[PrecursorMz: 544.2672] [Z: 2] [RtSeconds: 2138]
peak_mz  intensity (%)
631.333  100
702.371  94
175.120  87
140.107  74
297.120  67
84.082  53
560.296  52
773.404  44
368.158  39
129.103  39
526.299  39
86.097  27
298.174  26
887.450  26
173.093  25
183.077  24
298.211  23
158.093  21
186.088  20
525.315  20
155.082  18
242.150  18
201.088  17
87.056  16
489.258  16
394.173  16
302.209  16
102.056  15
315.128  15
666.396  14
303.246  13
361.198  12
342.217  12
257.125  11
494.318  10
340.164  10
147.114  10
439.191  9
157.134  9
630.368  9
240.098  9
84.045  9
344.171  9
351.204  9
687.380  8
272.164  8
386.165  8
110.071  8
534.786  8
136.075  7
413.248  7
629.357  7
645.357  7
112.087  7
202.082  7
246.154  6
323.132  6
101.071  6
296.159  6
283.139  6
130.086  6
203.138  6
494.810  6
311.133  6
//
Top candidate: EANAAAAQWR
Certainty: 99%
Modifications: none; Molecular formula: C46H70N16O15; Calculated monoisotopic mass: 1086.5207 Da; Mass error: -0.7 ppm; Intensity explained: 56%; Backbone bonds with an ion: 8 of 9; Source protein: Homer protein homolog 3 (HOMER3, Q9NSC5); Location: 205-214; Neutral mass: 1086.520 Da; Order not shown by the fragments: E1-A2
Peak identities: 175.12 -> y1, 361.20 -> y2, 489.26 -> y3, 560.30 -> y4, 631.33 -> y5, 702.37 -> y6, 773.40 -> y7, 887.45 -> y8, 201.09 -> b2, 315.13 -> b3, 386.17 -> b4, 158.09 -> y1-NH3, 344.17 -> y2-NH3, 183.08 -> b2-H2O, 297.12 -> b3-H2O, 368.16 -> b4-H2O, 439.19 -> b5-H2O, 102.06 -> a1, 173.09 -> a2, 186.09 -> int(AN), 257.13 -> int(ANA), 84.05 -> immonium E-H2O, 87.06 -> immonium N, 101.07 -> immonium Q, 112.09 -> immonium R-NH3

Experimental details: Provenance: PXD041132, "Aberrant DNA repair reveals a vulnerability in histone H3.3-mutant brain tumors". organism=Homo sapiens. Experimental condition: strain: U2OS; material: cells (histone gel bands from total extract). The digesting enzyme was trypsin. Spectra were acquired by HCD fragmentation; the instrument was Q Exactive HF.